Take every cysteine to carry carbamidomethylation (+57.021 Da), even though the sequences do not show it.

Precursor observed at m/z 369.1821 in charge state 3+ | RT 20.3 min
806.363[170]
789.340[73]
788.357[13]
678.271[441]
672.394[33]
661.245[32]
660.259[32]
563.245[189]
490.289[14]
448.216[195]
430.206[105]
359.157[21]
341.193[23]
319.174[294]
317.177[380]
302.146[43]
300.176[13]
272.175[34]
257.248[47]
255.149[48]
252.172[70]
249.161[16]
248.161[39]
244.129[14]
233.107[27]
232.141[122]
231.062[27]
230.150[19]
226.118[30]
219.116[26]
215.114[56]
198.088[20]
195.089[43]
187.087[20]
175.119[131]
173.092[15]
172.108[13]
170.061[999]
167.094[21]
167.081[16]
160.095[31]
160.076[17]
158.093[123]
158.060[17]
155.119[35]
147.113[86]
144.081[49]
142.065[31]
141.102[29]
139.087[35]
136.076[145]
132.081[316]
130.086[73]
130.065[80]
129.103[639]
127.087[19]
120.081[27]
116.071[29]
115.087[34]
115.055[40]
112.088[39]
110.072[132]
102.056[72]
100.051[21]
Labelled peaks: 175.119 is y1 +R; 232.141 is y2 +G; 319.174 is y3 +S; 448.216 is y4 +E; 563.245 is y5 +D; 678.271 is y6 +D; 806.363 is y7 +K; 158.093 is y1-NH3; 215.114 is y2-NH3; 302.146 is y3-NH3; 430.206 is y4-H2O; 660.259 is y6-H2O; 661.245 is y6-NH3; 788.357 is y7-H2O; 789.340 is y7-NH3; 272.175 is a2; 359.157 is internal KDD; 102.056 is Imm-E; 112.088 is Imm-R-NH3
Putative IDs:
  WIKDDESGR, secure
Elemental formula: C47H72N14O17
Calculated monoisotopic mass: 1104.5200 Da
Matched intensity: 36%
Bond coverage: 7 of 8
Observed mass: 1104.524 Da
Order taken from the database: W1-I2

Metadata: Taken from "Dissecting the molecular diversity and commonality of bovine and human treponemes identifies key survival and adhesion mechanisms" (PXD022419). The sample: material: cell pellet. Enzyme: trypsin. The spectra were recorded on Q Exactive.